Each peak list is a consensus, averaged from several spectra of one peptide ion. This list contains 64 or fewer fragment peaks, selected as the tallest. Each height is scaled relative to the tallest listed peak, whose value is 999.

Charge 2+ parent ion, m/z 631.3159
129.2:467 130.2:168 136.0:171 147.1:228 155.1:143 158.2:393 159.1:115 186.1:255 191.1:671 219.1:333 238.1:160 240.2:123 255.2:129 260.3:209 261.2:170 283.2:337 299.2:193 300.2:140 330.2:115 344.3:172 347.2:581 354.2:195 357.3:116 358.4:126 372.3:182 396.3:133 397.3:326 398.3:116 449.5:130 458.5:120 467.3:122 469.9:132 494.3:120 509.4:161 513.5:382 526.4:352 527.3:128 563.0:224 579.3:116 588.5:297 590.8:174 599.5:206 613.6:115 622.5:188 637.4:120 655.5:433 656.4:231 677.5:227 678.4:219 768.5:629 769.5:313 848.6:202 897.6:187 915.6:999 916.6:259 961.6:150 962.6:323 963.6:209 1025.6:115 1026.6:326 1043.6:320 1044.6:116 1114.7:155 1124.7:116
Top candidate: M(ox)AQFLEEHLK
Confidence: secure
Next best: nothing close
Modified residues: oxidation on M1 | Order not fixed by the main ion series: none
Assignments: 129.2 [y1-H2O+], 147.1 [y1+], 191.1 [a2+], 219.1 [b2+], 260.3 [y2+], 330.2 [b3-NH3+], 347.2 [b3+], 397.3 [y3+], 398.3 [y3+ 13C], 458.5 [y7++], 494.3 [b4+], 526.4 [y4+], 527.3 [y4+ 13C], 622.5 [precursor-H2O++], 637.4 [y5-H2O+], 655.5 [y5+], 656.4 [y5+ 13C], 768.5 [y6+], 769.5 [y6+ 13C], 897.6 [y7-H2O+], 915.6 [y7+], 916.6 [y7+ 13C], 1025.6 [y8-H2O+], 1026.6 [y8-NH3+], 1043.6 [y8+], 1044.6 [y8+ 13C], 1114.7 [y9+]

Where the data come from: The material is from Zea mays. These are HCD spectra. Low-resolution MS/MS; allow 0.5 m/z on fragment masses.